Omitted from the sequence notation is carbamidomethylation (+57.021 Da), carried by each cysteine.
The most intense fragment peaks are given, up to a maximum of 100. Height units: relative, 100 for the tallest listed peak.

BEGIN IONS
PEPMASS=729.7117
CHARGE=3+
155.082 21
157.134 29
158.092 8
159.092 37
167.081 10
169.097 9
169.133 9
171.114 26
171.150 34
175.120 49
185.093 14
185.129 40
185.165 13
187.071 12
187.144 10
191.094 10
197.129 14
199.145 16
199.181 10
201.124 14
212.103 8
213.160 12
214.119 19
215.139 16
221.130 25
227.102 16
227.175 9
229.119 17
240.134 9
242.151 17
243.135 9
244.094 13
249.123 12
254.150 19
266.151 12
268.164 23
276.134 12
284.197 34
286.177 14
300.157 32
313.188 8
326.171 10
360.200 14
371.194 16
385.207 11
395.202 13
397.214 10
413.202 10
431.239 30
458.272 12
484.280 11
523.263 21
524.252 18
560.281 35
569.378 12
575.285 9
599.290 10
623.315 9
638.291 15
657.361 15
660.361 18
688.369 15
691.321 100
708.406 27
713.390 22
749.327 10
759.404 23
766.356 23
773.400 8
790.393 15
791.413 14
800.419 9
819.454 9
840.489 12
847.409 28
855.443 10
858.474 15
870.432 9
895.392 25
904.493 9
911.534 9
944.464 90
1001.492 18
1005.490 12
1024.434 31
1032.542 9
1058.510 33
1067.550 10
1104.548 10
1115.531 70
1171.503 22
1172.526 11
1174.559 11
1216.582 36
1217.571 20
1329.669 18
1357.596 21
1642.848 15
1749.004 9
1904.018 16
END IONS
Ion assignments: {"691.321": "y6", "944.464": "y9", "1115.531": "y12", "175.120": "y1", "185.129": "b2", "1216.582": "y13", "560.281": "y5", "284.197": "b3", "1058.510": "y11", "300.157": "internal VEA", "431.239": "y4", "157.134": "a2", "847.409": "y8", "759.404": "b8", "254.150": "internal PGV", "1001.492": "y10", "1329.669": "y14", "790.393": "y7", "858.474": "b9", "688.369": "b7", "360.200": "y3", "276.134": "internal AGF", "484.280": "b5", "158.092": "y1-NH3", "212.103": "internal GGP"}
Leading candidate: ALVEAGFAVITGGGPGVMEAANR
ID confidence: 0.99
PTMs: none; Molecular formula: C95H155N27O30S; Calculated monoisotopic mass: 2186.1154 Da; Error: -1.0 ppm; Share of listed intensity explained: 42%; Cleavages seen: 18 of 22; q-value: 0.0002; Protein match: Cytokinin riboside 5'-monophosphate phosphoribohydrolase (yvdD, A0ABY3YYV5); Taxon: Streptomyces rimosus; Neutral mass: 2186.113 Da; Residues the ladder does not order: A1-L2, E4-A5, G6-F7, A21-N22

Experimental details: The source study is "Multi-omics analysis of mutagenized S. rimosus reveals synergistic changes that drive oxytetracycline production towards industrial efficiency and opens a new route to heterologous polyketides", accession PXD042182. Sample origin: Streptomyces rimosus subsp. rimosus. Sample conditions: material: cells. The proteins were cleaved with trypsin. Spectra were acquired on Q Exactive HF. Multiply charged fragments may be listed at their singly charged m/z, since the data were charge-deconvoluted.